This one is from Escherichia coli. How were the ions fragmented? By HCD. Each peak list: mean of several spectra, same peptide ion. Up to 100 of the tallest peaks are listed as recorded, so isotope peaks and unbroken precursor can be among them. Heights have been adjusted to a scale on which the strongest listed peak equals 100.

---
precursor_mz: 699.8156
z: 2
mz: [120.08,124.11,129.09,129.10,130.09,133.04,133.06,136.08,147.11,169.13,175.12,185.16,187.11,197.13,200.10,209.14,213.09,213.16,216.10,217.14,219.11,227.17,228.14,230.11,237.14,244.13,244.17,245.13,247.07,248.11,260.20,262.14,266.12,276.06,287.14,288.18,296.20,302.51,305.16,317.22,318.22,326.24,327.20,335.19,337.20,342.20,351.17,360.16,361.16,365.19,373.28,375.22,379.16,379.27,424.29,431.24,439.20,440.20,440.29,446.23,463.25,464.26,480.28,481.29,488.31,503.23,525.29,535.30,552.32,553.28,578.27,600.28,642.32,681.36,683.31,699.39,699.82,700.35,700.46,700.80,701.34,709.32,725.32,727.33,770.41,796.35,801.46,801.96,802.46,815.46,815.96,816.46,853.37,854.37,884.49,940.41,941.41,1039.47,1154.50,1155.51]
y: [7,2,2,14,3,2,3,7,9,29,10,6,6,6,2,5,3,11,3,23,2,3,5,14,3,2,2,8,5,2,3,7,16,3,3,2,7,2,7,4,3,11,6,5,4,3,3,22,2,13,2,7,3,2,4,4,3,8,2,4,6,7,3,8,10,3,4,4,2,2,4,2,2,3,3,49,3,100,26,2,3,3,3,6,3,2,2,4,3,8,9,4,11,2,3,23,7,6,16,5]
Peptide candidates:
#1 LMDVSGSMDQSTK 0.99
Modifications: none
Molecular formula: C55H95N15O23S2
Share of listed intensity explained: 24%
Protein's organism: Escherichia coli
Peak labels: 129.10 [y1-H2O+], 130.09 [y1-NH3+], 147.11 [y1+], 217.14 [a2+], 244.13 [int VSG], 245.13 [b2+], 335.19 [y3+], 360.16 [b3+], 361.16 [b3+ 13C], 446.23 [y4-NH3+], 463.25 [y4+], 699.82 [parent++], 709.32 [y6+], 796.35 [y7+], 853.37 [y8+], 854.37 [y8+ 13C], 940.41 [y9+], 941.41 [y9+ 13C], 1039.47 [y10+], 1154.50 [y11+], 1155.51 [y11+ 13C]